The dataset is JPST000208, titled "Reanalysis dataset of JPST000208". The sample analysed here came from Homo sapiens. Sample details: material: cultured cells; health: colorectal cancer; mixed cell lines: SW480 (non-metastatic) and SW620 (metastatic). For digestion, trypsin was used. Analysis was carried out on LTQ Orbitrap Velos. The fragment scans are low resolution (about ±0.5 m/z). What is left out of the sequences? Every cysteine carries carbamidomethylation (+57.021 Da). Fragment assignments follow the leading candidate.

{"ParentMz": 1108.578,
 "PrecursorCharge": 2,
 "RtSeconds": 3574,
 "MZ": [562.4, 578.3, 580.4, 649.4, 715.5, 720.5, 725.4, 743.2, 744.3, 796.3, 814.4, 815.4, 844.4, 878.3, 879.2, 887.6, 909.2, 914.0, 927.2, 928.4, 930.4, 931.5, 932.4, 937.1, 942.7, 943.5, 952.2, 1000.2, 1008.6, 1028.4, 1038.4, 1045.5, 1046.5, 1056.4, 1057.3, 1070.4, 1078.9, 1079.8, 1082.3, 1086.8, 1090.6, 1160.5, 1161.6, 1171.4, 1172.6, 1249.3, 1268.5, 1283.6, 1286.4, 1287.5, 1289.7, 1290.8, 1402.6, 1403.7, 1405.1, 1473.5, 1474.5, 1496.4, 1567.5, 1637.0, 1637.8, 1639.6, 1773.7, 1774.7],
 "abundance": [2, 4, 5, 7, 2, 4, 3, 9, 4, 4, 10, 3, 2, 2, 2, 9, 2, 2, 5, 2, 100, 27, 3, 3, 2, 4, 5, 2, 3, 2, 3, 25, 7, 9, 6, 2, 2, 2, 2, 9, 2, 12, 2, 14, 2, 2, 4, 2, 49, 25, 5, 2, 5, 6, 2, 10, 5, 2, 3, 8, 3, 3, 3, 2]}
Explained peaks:
930.4 → y8
1286.4 → b11
931.5 → y8 M+1
1287.5 → b11 M+1
1045.5 → y9
1171.4 → b10
1160.5 → y10
1473.5 → y13
814.4 → b7
1056.4 → b9
887.6 → y15^2
743.2 → b6
1637.0 → y14
1046.5 → y9 M+1
649.4 → y5
1403.7 → y12 M+1
1057.3 → b9 M+1
1402.6 → y12
1289.7 → y11
1474.5 → y13 M+1
580.4 → b5
927.2 → b8
1268.5 → b11-H2O
744.3 → b6 M+1
720.5 → y6
578.3 → y4
796.3 → b7-H2O
1567.5 → b14
1008.6 → y17^2
1773.7 → y15
725.4 → b6-H2O
1038.4 → b9-H2O
1161.6 → y10 M+1
1290.8 → y11 M+1
1496.4 → b13
1774.7 → y15 M+1
Candidate peptides:
#1 TVLEHYALEDDPLAAFKQR - 99%
Mods: none
Explained intensity: 85%
Bond coverage: 12 of 18
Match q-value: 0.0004
Residues whose order the peaks leave open: T1-V2, L3-E4, P12-L13, F16-R19